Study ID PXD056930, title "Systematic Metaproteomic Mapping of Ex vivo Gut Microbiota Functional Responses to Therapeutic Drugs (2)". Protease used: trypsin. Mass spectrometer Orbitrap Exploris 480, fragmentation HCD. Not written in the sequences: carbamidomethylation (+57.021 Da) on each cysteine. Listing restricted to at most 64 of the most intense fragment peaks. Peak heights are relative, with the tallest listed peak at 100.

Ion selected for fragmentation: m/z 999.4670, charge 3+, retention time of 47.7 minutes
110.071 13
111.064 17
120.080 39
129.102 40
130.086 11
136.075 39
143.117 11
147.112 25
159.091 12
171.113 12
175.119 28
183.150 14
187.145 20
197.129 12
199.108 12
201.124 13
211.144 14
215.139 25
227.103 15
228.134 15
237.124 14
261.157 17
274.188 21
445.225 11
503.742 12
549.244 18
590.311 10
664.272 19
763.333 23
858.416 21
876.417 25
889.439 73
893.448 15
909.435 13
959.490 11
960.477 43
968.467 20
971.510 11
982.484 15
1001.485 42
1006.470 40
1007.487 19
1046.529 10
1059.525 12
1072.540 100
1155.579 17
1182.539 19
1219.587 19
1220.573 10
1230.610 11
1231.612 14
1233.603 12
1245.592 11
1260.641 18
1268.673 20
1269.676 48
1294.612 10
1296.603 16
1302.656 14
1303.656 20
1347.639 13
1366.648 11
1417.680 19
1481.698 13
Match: TLTAEDQVISAASCTTNCLAPMADTLNK, strong
Calculated mass: 2995.3937 Da
Mass error: -4.8 ppm
Matched intensity: 27%
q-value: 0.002
Residues the ladder does not order: T1-L2, T3-V8, S10-T16, C18-L19, P21-A23, D24-L26
Ions assigned:
  889.439 y8
  960.477 y9
  129.102 y1-H2O
  147.112 y1
  215.139 b2
  858.416 b8
  187.145 a2
  261.157 y2
  1296.603 y24-H2O++
  1347.639 y12
  1233.603 y11
  197.129 b2-H2O
  971.510 b9
  445.225 y8++
  130.086 y1-NH3
  590.311 y5